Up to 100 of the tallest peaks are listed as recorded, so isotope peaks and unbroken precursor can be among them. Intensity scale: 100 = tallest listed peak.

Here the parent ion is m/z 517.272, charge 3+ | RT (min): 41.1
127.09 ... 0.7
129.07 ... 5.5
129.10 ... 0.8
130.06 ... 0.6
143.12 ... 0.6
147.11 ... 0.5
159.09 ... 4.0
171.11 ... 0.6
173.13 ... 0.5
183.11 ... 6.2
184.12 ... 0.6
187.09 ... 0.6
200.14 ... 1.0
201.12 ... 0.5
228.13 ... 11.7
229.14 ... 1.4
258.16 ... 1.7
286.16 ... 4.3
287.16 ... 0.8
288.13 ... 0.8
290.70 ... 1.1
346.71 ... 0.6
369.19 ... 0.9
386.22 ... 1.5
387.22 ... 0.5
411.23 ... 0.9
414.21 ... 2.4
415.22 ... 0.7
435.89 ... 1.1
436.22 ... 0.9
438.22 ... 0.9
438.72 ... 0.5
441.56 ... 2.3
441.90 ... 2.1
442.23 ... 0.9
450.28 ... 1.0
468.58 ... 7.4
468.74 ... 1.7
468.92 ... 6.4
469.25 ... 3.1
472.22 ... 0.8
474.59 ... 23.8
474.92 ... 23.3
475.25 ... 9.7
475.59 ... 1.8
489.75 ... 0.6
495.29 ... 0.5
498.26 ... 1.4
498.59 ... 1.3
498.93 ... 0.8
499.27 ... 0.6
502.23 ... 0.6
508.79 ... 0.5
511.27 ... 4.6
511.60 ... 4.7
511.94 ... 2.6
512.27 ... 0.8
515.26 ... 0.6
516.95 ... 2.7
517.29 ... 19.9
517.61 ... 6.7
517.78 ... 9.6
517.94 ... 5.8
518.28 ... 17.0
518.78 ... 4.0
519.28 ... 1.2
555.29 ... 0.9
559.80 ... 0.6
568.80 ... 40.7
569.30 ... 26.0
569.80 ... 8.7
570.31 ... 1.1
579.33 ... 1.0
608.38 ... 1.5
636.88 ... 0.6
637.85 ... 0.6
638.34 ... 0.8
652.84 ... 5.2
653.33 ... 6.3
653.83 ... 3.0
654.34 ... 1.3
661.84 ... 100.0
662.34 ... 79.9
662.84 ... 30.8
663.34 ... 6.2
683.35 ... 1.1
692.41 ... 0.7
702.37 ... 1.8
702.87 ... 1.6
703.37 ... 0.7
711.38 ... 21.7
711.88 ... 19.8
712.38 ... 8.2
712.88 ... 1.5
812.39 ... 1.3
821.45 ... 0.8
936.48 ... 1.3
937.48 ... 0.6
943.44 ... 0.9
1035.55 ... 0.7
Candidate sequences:
1) GAVWTVDELEFRK (0.90)
PTMs: none | Elemental formula: C71H108N18O21 | Share of listed intensity explained: 82% | Neutral mass: 1548.794 Da
Fragment matches:
- b2, 129.07
- y1-H2O, 129.10
- int AV-CO, 143.12
- y1, 147.11
- imm. W, 159.09
- int AV, 171.11
- int TV-CO, 173.13
- int TV-H2O, 183.11
- int TV-H2O iso1, 184.12
- a3, 200.14
- int TV, 201.12
- b3, 228.13
- b3 iso1, 229.14
- int VW-CO, 258.16
- int VW, 286.16
- int VW iso1, 287.16
- int WT, 288.13
- y5^2+, 346.71
- a4, 386.22
- a4 iso1, 387.22
- y6^2+, 411.23
- b4, 414.21
- b4 iso1, 415.22
- y10^3+, 441.56
- y10^3+ iso1, 441.90
- y10^3+ iso2, 442.23
- y3, 450.28
- y7^2+, 468.74
- y11^3+, 474.59
- y11^3+ iso1, 474.92
- y11^3+ iso2, 475.25
- y11^3+ iso3, 475.59
- parent-H2O^3+, 511.27
- parent-H2O^3+ iso1, 511.60
- parent-H2O^3+ iso2, 511.94
- parent-H2O^3+ iso3, 512.27
- b5, 515.26
- y9-H2O^2+, 559.80
- y9^2+, 568.80
- y9^2+ iso1, 569.30
- y9^2+ iso2, 569.80
- y9^2+ iso3, 570.31
- y4, 579.33
- y10-H2O^2+, 652.84
- y10-NH3^2+, 653.33
- y10-NH3^2+ iso1, 653.83
- y10-NH3^2+ iso2, 654.34
- y10^2+, 661.84
- y10^2+ iso1, 662.34
- y10^2+ iso2, 662.84
- y10^2+ iso3, 663.34
- y5, 692.41
- y11-H2O^2+, 702.37
- y11-H2O^2+ iso1, 702.87
- y11-H2O^2+ iso2, 703.37
- y11^2+, 711.38
- y11^2+ iso1, 711.88
- y11^2+ iso2, 712.38
- y11^2+ iso3, 712.88
- y6, 821.45
- y7, 936.48
- y7 iso1, 937.48
- y8, 1035.55

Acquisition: The sample: run type: standard. Note that fragmentation was by HCD. No biological sample was used; the peptides were synthesised.